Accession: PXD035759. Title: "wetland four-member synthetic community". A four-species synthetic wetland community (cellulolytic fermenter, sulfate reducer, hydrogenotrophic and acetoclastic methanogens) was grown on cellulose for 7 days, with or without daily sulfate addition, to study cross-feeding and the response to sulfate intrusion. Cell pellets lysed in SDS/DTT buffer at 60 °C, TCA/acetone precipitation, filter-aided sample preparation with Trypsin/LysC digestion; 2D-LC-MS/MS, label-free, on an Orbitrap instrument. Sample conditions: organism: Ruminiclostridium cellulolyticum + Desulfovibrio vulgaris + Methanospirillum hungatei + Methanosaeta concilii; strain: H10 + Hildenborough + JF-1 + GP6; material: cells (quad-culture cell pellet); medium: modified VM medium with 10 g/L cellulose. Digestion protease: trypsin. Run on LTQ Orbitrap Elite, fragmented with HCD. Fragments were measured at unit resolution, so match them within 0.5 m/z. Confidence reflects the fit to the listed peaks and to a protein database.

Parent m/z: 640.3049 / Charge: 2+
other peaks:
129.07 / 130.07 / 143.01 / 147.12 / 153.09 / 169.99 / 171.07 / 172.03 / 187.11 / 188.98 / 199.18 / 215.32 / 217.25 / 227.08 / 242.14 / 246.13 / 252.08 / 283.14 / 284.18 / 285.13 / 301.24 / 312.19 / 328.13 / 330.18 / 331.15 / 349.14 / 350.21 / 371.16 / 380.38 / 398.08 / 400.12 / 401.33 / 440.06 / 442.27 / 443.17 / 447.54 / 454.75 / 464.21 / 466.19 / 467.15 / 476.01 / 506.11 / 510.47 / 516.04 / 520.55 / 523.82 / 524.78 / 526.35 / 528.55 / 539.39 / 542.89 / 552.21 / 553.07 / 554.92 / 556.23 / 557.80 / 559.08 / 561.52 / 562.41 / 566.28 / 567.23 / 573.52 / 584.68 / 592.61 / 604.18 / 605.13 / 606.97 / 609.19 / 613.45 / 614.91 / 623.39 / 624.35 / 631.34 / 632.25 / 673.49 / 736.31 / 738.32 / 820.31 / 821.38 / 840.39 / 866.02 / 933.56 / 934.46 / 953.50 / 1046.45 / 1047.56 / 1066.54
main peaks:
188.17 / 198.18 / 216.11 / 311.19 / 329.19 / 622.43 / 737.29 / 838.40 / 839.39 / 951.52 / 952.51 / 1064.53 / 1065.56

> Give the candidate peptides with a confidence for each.
1) NTILTDGTDSDK, probability 99%

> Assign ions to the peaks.
y1-H2O = 129.07, y1 = 147.12, a2 = 188.17, b2-H2O = 198.18, b2 = 216.11, a3 = 301.24, b3-H2O = 311.19, b3 = 329.19, y3 = 349.14, b4 = 442.27, y4 = 464.21, b5-NH3 = 526.35, y6 = 622.43, y6+i = 623.39, precursor-H2O²⁺ = 631.34, y7 = 737.29, y7+i = 738.32, y8-H2O = 820.31, y8 = 838.40, y8+i = 839.39, y9 = 951.52, y9+i = 952.51, y10 = 1064.53, y10+i = 1065.56